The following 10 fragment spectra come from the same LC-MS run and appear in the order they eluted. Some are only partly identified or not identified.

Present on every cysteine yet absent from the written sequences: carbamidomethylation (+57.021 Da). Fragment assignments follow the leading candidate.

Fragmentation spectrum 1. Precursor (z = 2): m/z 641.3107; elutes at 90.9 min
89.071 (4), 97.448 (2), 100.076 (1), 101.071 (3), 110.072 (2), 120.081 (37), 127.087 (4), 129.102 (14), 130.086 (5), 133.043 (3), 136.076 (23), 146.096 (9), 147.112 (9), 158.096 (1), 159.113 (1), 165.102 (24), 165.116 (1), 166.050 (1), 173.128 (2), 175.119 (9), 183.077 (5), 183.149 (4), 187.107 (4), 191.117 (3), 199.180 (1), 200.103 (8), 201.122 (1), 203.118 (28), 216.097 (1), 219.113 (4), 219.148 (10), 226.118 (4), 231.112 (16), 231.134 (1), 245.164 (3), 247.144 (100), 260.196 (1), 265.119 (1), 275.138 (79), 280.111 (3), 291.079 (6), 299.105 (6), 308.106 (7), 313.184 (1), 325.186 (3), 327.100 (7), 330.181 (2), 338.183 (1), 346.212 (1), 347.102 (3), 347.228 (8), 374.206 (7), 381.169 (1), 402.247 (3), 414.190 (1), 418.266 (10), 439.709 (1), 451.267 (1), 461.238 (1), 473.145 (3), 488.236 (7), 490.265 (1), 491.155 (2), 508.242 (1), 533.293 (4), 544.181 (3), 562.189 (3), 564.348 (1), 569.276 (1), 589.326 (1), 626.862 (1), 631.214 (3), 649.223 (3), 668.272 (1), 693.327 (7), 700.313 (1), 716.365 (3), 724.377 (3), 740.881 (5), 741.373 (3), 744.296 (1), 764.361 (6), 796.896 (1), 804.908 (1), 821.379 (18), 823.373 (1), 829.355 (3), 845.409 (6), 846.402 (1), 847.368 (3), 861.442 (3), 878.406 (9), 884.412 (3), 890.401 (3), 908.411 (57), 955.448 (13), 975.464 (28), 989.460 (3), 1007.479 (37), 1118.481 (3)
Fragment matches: [(147.112, "y(1)"), (260.196, "y(2)"), (347.228, "y(3)"), (418.266, "y(4)"), (533.293, "y(5)"), (693.327, "y(6)"), (764.361, "y(7)"), (821.379, "y(8)"), (908.411, "y(9)"), (1007.479, "y(10)"), (275.138, "b(2)"), (374.206, "b(3)"), (461.238, "b(4)"), (129.102, "y(1)-H2O"), (130.086, "y(1)-NH3"), (890.401, "y(9)-H2O"), (100.076, "a(1)"), (247.144, "a(2)"), (346.212, "a(3)"), (159.113, "VS-CO internal"), (173.128, "SI-CO internal"), (187.107, "VS internal"), (201.122, "SI internal"), (216.097, "SGA internal"), (347.102, "ACD internal"), (120.081, "F immonium"), (133.043, "C(cam) immonium")]
Top hit: (+26.02)-TFVSGACDASIK, probability 0.70

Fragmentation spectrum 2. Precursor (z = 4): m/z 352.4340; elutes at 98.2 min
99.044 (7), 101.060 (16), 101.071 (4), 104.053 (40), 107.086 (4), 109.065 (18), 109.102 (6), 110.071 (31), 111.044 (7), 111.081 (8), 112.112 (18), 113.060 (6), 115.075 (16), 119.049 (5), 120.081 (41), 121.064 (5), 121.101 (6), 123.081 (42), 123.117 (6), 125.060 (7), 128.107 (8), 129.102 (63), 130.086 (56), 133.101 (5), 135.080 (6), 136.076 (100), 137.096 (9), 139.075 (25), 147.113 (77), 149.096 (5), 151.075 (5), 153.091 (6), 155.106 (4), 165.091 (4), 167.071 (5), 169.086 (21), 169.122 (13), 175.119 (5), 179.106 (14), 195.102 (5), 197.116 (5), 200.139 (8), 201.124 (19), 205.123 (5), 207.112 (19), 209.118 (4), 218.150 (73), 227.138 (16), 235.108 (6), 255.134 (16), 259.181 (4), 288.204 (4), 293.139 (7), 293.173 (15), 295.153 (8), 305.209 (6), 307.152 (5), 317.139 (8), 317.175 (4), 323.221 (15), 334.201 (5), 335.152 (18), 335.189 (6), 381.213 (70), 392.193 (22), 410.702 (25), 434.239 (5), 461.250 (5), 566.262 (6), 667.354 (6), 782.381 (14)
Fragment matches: [(147.113, "y(1)"), (218.150, "y(2)"), (381.213, "y(3)"), (255.134, "b(2)"), (392.193, "b(3)"), (667.354, "b(5)"), (782.381, "b(6)"), (129.102, "y(1)-H2O"), (130.086, "y(1)-NH3"), (200.139, "y(2)-H2O"), (201.124, "y(2)-NH3"), (112.112, "a(1)"), (227.138, "a(2)"), (207.112, "YA-CO internal"), (235.108, "YA internal"), (104.053, "M immonium"), (110.071, "H immonium"), (120.081, "F immonium"), (136.076, "Y immonium")]
Top hit: (+26.02)-LDHKFDLMYAK, probability 0.90
Theoretical neutral mass: 1405.7064 Da
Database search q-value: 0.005

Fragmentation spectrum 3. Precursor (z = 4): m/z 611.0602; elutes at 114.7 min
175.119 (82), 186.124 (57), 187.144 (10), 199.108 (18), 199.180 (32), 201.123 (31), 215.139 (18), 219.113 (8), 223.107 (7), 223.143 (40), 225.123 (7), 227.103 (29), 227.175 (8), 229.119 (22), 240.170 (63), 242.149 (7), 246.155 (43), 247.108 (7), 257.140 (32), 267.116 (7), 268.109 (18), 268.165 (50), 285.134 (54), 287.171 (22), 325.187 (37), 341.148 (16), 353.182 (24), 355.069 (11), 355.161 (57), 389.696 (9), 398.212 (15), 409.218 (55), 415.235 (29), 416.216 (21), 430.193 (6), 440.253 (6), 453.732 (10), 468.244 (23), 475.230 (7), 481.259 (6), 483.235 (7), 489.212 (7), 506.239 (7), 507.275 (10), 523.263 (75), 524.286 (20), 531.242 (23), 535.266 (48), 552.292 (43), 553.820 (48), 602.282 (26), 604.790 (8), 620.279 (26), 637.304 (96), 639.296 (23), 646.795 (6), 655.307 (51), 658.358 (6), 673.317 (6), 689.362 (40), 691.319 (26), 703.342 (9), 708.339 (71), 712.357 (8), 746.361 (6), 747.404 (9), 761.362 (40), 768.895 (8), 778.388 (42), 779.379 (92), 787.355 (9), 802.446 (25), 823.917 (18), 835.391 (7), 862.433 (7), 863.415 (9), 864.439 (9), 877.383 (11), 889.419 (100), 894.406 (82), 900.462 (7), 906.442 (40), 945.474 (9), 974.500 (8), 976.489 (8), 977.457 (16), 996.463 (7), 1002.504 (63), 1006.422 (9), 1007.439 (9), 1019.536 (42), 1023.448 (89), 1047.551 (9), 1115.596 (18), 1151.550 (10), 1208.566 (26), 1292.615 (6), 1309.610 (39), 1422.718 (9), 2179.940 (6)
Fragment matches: [(175.119, "y(1)"), (246.155, "y(2)"), (409.218, "y(3)"), (523.263, "y(4)"), (637.304, "y(5)"), (708.339, "y(6)"), (779.379, "y(7)"), (894.406, "y(8)"), (1023.448, "y(9)"), (1151.550, "y(10)"), (1208.566, "y(11)"), (604.790, "y(11)²⁺"), (1309.610, "y(12)"), (655.307, "y(12)²⁺"), (1422.718, "y(13)"), (945.474, "y(17)²⁺"), (268.165, "b(2)"), (415.235, "b(3)"), (552.292, "b(4)"), (778.388, "b(6)"), (389.696, "b(6)²⁺"), (906.442, "b(7)"), (453.732, "b(7)²⁺"), (1019.536, "b(8)"), (506.239, "y(4)-NH3"), (620.279, "y(5)-NH3"), (691.319, "y(6)-NH3"), (877.383, "y(8)-NH3"), (1006.422, "y(9)-NH3"), (646.795, "y(12)-NH3²⁺"), (703.342, "y(13)-NH3²⁺"), (823.917, "y(15)-NH3²⁺"), (398.212, "b(3)-NH3"), (535.266, "b(4)-NH3"), (761.362, "b(6)-NH3"), (889.419, "b(7)-NH3"), (1002.504, "b(8)-NH3"), (1115.596, "b(9)-NH3"), (240.170, "a(2)"), (186.124, "GK internal"), (187.144, "IT-CO internal"), (199.108, "PE-CO internal"), (199.180, "LI-CO internal"), (215.139, "IT internal"), (227.103, "PE internal"), (227.175, "LI internal"), (242.149, "QL internal"), (257.140, "FH-CO internal"), (285.134, "FH internal"), (287.171, "TGK internal"), (355.161, "PEQ internal"), (416.216, "TGKE internal"), (430.193, "GKED internal"), (468.244, "PEQL internal")]
Top hit: (+26.02)-QLFHPEQLITGKEDAANNYAR, probability 0.85
Theoretical neutral mass: 2440.2135 Da
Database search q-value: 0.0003

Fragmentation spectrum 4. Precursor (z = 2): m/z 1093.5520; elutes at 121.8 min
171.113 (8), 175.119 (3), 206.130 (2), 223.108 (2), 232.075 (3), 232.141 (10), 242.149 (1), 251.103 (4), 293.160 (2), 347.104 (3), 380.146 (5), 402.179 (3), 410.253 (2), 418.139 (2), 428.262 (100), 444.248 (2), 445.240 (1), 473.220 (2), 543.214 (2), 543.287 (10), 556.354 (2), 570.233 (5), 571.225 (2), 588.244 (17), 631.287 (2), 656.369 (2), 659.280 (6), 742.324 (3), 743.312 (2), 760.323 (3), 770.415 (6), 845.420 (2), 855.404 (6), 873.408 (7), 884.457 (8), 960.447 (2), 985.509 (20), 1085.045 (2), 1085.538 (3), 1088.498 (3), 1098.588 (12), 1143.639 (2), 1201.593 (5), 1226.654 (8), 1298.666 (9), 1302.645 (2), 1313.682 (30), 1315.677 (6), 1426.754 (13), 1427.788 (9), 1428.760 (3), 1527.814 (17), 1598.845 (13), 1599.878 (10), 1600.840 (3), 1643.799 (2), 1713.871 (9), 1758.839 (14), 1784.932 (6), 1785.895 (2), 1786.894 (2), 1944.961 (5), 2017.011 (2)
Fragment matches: [(175.119, "y(1)"), (232.141, "y(2)"), (428.262, "y(4)"), (543.287, "y(5)"), (656.369, "y(6)"), (770.415, "y(7)"), (884.457, "y(8)"), (985.509, "y(9)"), (1098.588, "y(10)"), (1226.654, "y(11)"), (1313.682, "y(12)"), (1426.754, "y(13)"), (1527.814, "y(14)"), (1598.845, "y(15)"), (1713.871, "y(16)"), (1784.932, "y(17)"), (1944.961, "y(18)"), (171.113, "b(1)"), (242.149, "b(2)"), (402.179, "b(3)"), (473.220, "b(4)"), (588.244, "b(5)"), (659.280, "b(6)"), (760.323, "b(7)"), (873.408, "b(8)"), (960.447, "b(9)"), (1088.498, "b(10)"), (1201.593, "b(11)"), (1302.645, "b(12)"), (1643.799, "b(15)"), (1758.839, "b(16)"), (410.253, "y(4)-H2O"), (570.233, "b(5)-H2O"), (571.225, "b(5)-NH3"), (742.324, "b(7)-H2O"), (743.312, "b(7)-NH3"), (855.404, "b(8)-H2O"), (631.287, "a(6)"), (845.420, "a(8)"), (1085.045, "precursor-NH3²⁺"), (232.075, "AC internal"), (347.104, "CAD internal"), (418.139, "ACAD internal"), (1085.538, "precursor-NH3²⁺ isotope")]
Top hit: (+42.01)-KACADATLSQITNNIDPVGR, probability 0.90
Theoretical neutral mass: 2185.0797 Da
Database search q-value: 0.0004

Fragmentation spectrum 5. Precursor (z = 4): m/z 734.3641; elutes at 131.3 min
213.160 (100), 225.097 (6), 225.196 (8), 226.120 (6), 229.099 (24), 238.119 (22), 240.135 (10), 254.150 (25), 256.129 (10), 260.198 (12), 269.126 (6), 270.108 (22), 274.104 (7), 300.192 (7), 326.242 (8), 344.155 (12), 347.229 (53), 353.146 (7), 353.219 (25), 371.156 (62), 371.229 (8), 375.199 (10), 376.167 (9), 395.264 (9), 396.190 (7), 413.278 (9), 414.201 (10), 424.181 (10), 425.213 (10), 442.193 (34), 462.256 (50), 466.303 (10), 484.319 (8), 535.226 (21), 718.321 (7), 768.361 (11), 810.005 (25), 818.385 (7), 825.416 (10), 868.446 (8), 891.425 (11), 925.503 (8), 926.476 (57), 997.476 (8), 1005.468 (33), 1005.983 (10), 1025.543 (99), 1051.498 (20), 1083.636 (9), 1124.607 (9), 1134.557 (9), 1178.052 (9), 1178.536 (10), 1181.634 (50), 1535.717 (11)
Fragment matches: [(260.198, "y(2)"), (347.229, "y(3)"), (462.256, "y(4)"), (868.446, "y(7)"), (997.476, "y(8)"), (1134.557, "y(9)"), (1535.717, "y(13)"), (768.361, "y(13)²⁺"), (891.425, "y(15)²⁺"), (1005.468, "y(17)²⁺"), (213.160, "b(2)"), (326.242, "b(3)"), (413.278, "b(4)"), (484.319, "b(5)"), (925.503, "b(10)"), (395.264, "b(4)-H2O"), (466.303, "b(5)-H2O"), (238.119, "SAP-H2O internal"), (256.129, "SAP internal"), (274.104, "SAD internal"), (371.156, "PSAD internal"), (376.167, "PMF internal"), (442.193, "PSADA internal")]
Top hit: VIISAPSADAPMFVMGVNHEKYDN(+0.98)SLK, probability 0.98
Theoretical neutral mass: 2933.4303 Da
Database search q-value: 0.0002

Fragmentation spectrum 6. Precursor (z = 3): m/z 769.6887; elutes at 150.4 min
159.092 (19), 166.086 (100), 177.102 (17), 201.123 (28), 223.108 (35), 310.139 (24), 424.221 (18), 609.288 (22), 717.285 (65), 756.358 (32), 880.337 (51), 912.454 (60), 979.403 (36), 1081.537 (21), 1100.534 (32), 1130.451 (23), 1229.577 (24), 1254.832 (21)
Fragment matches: [(609.288, "y(5)"), (756.358, "y(6)"), (912.454, "y(8)"), (1100.534, "y(10)"), (1229.577, "y(11)"), (717.285, "b(7)"), (880.337, "b(8)"), (979.403, "b(9)"), (159.092, "W immonium")]
Top hit: W(+15.99)GEAGAEYVVESTGVFTTMEK, probability 0.35

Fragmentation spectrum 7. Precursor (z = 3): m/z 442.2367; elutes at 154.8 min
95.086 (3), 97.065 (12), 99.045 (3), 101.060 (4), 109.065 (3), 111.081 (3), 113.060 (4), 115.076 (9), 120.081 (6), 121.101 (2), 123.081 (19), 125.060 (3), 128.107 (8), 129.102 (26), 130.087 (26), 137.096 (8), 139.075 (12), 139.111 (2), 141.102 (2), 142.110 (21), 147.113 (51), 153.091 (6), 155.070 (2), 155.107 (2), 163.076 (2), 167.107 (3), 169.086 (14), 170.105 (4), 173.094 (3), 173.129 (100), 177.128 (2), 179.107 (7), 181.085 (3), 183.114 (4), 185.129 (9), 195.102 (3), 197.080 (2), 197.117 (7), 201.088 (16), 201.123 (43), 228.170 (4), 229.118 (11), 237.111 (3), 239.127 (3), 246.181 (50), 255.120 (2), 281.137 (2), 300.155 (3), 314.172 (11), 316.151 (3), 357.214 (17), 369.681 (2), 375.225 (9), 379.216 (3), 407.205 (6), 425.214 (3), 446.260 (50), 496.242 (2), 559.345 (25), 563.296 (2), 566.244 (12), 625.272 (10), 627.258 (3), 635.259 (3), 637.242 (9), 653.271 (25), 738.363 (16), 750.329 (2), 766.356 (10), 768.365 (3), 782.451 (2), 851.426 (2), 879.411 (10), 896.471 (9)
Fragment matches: [(147.113, "y(1)"), (246.181, "y(2)"), (375.225, "y(3)"), (446.260, "y(4)"), (559.345, "y(5)"), (896.471, "y(8)"), (201.123, "b(2)"), (316.151, "b(3)"), (566.244, "b(5)"), (653.271, "b(6)"), (766.356, "b(7)"), (129.102, "y(1)-H2O"), (130.087, "y(1)-NH3"), (228.170, "y(2)-H2O"), (357.214, "y(3)-H2O"), (183.114, "b(2)-H2O"), (635.259, "b(6)-H2O"), (173.129, "a(2)"), (738.363, "a(7)"), (173.094, "AE-CO internal"), (185.129, "IA internal"), (201.088, "AE internal"), (229.118, "LD internal"), (300.155, "AEV internal"), (314.172, "IAE internal")]
Top hit: SLDLDSIIAEVK plus a sodium ion in place of a proton (+21.982 Da), site not determined, probability 0.90

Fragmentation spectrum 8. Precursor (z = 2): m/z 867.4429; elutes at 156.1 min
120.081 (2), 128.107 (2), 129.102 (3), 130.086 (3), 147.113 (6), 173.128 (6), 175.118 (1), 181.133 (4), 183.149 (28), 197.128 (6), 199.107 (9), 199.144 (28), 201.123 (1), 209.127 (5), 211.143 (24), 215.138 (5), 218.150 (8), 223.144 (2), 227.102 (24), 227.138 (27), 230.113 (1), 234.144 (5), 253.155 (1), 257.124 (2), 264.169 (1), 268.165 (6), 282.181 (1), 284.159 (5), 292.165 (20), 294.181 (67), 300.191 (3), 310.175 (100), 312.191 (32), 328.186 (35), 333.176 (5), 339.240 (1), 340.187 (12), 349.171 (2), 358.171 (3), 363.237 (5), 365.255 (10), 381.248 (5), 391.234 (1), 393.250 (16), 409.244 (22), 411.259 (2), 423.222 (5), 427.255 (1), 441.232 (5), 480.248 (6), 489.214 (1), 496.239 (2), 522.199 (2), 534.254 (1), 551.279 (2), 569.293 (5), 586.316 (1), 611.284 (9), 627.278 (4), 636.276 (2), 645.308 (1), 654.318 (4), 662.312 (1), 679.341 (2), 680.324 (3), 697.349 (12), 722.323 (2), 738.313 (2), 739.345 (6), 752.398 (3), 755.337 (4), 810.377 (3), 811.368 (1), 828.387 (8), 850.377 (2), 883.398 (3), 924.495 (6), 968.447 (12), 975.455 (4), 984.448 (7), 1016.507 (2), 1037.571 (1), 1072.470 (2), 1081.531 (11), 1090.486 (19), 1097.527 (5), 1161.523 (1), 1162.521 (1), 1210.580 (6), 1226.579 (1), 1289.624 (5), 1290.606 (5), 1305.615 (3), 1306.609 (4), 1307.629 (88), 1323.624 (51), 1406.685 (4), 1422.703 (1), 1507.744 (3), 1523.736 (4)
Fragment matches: [(147.113, "y(1)"), (218.150, "y(2)"), (333.176, "y(3)"), (480.248, "y(4)"), (611.284, "y(5)"), (739.345, "y(6)"), (968.447, "y(8)"), (1081.531, "y(9)"), (1210.580, "y(10)"), (1307.629, "y(11)"), (654.318, "y(11)²⁺"), (1406.685, "y(12)"), (1507.744, "y(13)"), (227.138, "b(2)"), (328.186, "b(3)"), (427.255, "b(4)"), (129.102, "y(1)-H2O"), (130.086, "y(1)-NH3"), (201.123, "y(2)-NH3"), (722.323, "y(6)-NH3"), (850.377, "y(7)-NH3"), (1289.624, "y(11)-H2O"), (1290.606, "y(11)-NH3"), (645.308, "y(11)-H2O²⁺"), (209.127, "b(2)-H2O"), (310.175, "b(3)-H2O"), (409.244, "b(4)-H2O"), (199.144, "a(2)"), (300.191, "a(3)"), (197.128, "VP internal"), (199.107, "PE-CO internal"), (215.138, "LT internal"), (227.102, "PE internal"), (230.113, "TQ internal"), (257.124, "QQ internal"), (340.187, "PEL internal"), (358.171, "TQQ internal"), (411.259, "LTVP internal"), (441.232, "PELT internal"), (489.214, "TQQM internal"), (522.199, "QMFD internal"), (569.293, "PELTQ internal"), (697.349, "PELTQQ internal"), (120.081, "F immonium")]
Top hit: (+42.01)-ALTVPELTQQMFDAK, probability 0.85
Theoretical neutral mass: 1732.8706 Da
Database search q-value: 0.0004

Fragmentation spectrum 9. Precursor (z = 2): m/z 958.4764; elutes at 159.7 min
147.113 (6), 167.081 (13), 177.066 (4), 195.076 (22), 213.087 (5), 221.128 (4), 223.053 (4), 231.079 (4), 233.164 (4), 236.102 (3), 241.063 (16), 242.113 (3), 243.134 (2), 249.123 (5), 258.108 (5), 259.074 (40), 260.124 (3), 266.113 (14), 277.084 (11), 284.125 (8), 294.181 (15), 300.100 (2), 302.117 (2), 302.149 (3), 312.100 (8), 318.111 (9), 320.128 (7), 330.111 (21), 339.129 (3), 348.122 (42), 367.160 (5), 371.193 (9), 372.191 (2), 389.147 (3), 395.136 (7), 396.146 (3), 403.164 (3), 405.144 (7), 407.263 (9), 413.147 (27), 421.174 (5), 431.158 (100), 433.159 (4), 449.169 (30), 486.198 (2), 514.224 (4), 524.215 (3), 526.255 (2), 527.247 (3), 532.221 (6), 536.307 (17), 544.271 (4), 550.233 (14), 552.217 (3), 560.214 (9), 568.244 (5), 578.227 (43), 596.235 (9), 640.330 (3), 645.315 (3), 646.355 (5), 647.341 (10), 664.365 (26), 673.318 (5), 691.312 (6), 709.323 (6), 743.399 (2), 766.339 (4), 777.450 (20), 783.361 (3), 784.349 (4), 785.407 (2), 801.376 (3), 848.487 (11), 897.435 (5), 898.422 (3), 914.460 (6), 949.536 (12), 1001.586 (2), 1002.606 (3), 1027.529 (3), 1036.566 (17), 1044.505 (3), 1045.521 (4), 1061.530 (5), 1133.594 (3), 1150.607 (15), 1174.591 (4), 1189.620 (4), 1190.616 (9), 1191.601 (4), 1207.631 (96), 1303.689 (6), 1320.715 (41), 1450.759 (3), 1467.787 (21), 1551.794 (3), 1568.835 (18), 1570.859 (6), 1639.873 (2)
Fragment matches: [(147.113, "y(1)"), (294.181, "y(2)"), (407.263, "y(3)"), (536.307, "y(4)"), (664.365, "y(5)"), (777.450, "y(6)"), (848.487, "y(7)"), (949.536, "y(8)"), (1036.566, "y(9)"), (1150.607, "y(10)"), (1207.631, "y(11)"), (1320.715, "y(12)"), (1467.787, "y(13)"), (1568.835, "y(14)"), (1639.873, "y(15)"), (277.084, "b(2)"), (348.122, "b(3)"), (449.169, "b(4)"), (596.235, "b(5)"), (709.323, "b(6)"), (766.339, "b(7)"), (646.355, "y(5)-H2O"), (647.341, "y(5)-NH3"), (1189.620, "y(11)-H2O"), (1303.689, "y(12)-NH3"), (1450.759, "y(13)-NH3"), (1551.794, "y(14)-NH3"), (213.087, "b(2)-CH4SO"), (259.074, "b(2)-H2O"), (284.125, "b(3)-CH4SO"), (330.111, "b(3)-H2O"), (431.158, "b(4)-H2O"), (578.227, "b(5)-H2O"), (691.312, "b(6)-H2O"), (320.128, "a(3)"), (421.174, "a(4)"), (568.244, "a(5)"), (221.128, "TF-CO internal"), (242.113, "SAT-H2O internal"), (243.134, "EL internal"), (249.123, "TF internal"), (258.108, "QE internal"), (260.124, "SAT internal"), (371.193, "IQE internal")]
Top hit: (+42.01)-M(+15.99)SATFIGNSTAIQELFK, probability 0.90
Theoretical neutral mass: 1914.9397 Da
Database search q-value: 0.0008

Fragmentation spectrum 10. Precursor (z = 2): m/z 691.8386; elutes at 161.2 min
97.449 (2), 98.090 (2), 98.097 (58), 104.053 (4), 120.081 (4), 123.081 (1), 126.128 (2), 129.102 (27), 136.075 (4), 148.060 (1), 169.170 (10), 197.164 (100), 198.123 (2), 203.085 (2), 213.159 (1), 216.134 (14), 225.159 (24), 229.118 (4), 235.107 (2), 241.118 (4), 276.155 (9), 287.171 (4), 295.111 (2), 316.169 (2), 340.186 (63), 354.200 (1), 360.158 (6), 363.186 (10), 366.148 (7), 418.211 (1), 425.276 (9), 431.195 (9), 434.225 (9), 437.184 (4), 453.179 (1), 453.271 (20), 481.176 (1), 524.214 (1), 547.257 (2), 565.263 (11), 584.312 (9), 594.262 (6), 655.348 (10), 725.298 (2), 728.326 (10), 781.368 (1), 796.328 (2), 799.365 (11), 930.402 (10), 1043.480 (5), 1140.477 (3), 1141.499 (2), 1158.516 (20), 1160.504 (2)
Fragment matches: [(148.060, "y(1)"), (276.155, "y(2)"), (363.186, "y(3)"), (434.225, "y(4)"), (565.263, "y(5)"), (728.326, "y(6)"), (799.365, "y(7)"), (930.402, "y(8)"), (1043.480, "y(9)"), (1158.516, "y(10)"), (225.159, "b(2)"), (340.186, "b(3)"), (453.271, "b(4)"), (584.312, "b(5)"), (655.348, "b(6)"), (547.257, "y(5)-H2O"), (1141.499, "y(10)-NH3"), (98.097, "a(1)"), (197.164, "a(2)"), (425.276, "a(4)"), (198.123, "SK-H2O internal"), (203.085, "MA internal"), (216.134, "SK internal"), (229.118, "DL internal"), (235.107, "AY internal"), (287.171, "ASK internal"), (295.111, "YM internal"), (316.169, "LMA internal"), (360.158, "DLM internal"), (366.148, "MAY internal"), (418.211, "MASK internal"), (431.195, "DLMA internal"), (437.184, "AYMA internal"), (453.179, "YMAS internal"), (104.053, "M immonium"), (136.075, "Y immonium")]
Top hit: (+26.02)-VVDLMAYMASKE, probability 0.90
Theoretical neutral mass: 1381.6622 Da
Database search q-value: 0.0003

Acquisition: Organism of origin: Mus musculus. Experimental condition: material: whole brain lysate immunoprecipitate; treatment: anti-Gαo IP, GDP; dose: 100 µM nucleotide; extract: gel plug in-gel tryptic digest. The digest was prepared with trypsin. Measured on Q Exactive Plus.